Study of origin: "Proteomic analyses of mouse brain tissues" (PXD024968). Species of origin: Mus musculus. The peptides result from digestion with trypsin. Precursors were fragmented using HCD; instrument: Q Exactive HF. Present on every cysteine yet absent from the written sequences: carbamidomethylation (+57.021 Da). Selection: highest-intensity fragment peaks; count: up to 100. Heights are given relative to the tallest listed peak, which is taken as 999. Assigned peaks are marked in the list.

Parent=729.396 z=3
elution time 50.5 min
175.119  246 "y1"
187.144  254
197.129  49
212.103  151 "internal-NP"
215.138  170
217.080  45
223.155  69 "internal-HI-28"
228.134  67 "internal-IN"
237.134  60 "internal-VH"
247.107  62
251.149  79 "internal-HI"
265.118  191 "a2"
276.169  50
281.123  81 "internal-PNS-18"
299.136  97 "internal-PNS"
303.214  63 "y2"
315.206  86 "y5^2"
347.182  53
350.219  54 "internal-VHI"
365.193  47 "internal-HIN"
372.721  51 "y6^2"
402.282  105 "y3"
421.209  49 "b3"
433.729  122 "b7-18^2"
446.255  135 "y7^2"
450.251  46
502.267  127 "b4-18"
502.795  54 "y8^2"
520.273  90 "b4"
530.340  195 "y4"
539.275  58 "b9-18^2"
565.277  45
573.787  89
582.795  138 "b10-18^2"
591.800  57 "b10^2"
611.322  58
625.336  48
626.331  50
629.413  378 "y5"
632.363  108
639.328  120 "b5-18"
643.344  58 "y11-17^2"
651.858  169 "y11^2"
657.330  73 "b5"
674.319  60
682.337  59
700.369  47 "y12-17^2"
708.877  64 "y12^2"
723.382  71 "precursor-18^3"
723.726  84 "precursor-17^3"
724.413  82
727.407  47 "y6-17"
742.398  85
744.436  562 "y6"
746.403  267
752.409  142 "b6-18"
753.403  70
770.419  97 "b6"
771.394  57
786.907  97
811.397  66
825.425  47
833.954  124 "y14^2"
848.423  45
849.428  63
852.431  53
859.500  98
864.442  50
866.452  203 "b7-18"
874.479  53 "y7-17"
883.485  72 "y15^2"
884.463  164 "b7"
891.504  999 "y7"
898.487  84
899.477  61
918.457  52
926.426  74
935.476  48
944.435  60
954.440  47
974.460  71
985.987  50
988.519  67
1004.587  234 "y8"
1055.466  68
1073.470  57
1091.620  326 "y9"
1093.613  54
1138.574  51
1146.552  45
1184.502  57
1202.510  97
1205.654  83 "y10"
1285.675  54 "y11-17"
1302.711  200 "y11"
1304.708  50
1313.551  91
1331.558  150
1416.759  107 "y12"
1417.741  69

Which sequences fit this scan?
EYKVHINPNSLFDVQVKR, probability 99%

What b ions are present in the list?
b3, b4, b5, b6, b7 and b10.

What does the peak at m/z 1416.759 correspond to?
mz=1416.759; ion=y12; description=the last 12 residues (NPNSLFDVQVKR), charge 1+

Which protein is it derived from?
Glycogen phosphorylase, muscle form (Pygm, Q9WUB3), residues 553 to 570 (other genes whose proteins hold it: 1).

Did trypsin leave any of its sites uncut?
The missed-cleavage count is 2, with no cut after K3 and K17.